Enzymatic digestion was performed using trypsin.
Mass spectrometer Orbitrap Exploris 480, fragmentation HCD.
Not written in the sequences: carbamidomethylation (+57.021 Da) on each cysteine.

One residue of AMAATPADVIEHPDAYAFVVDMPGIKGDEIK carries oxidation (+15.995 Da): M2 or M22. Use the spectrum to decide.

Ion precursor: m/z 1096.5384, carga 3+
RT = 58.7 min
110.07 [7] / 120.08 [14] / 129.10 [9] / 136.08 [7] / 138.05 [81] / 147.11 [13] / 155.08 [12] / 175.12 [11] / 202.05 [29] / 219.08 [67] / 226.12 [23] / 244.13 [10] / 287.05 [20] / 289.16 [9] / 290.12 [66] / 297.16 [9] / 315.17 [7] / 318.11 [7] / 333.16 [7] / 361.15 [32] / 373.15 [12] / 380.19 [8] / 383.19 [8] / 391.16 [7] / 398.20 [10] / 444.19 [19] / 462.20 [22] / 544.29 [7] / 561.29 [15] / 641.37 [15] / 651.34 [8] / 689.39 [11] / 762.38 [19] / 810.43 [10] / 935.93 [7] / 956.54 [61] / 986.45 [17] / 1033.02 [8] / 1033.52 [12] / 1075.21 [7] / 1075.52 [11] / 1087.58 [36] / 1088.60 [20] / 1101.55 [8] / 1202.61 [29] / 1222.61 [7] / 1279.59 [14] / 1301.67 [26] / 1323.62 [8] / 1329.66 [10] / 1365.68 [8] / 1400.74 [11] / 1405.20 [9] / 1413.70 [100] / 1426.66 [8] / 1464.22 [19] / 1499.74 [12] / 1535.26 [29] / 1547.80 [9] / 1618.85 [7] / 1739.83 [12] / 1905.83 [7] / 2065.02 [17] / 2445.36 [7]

Supporting ion data: b2 at 219.08, b3 at 290.12 and y26^2 at 1413.70. Fit: M2, not M22. The site of modification is M2; the peptide is AM(+15.99)AATPADVIEHPDAYAFVVDMPGIKGDEIK.

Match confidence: confident
Peak assignments: 147.11 y1 | 561.29 y5 | 689.39 y6 | 956.54 y9 | 1087.58 y10 | 544.29 y10^2 | 1202.61 y11 | 1301.67 y12 | 651.34 y12^2 | 1400.74 y13 | 1547.80 y14 | 1618.85 y15 | 2065.02 y19 | 1033.02 y19^2 | 1101.55 y20^2 | 1222.61 y22^2 | 1329.66 y24^2 | 1413.70 y26^2 | 1464.22 y27^2 | 1499.74 y28^2 | 1535.26 y29^2 | 219.08 b2 | 290.12 b3 | 361.15 b4 | 462.20 b5 | 129.10 y1-H2O | 1405.20 y26-NH3^2 | 155.08 b2-CH4SO | 226.12 b3-CH4SO | 297.16 b4-CH4SO | 398.20 b5-CH4SO | 444.19 b5-H2O | 333.16 a4 | 244.13 int AAT | 380.19 int IEH | 383.19 int PADV | 391.16 int M(+15.99)AAT | 110.07 imm. H | 120.08 imm. F | 136.08 imm. Y | 1033.52 y19^2 iso1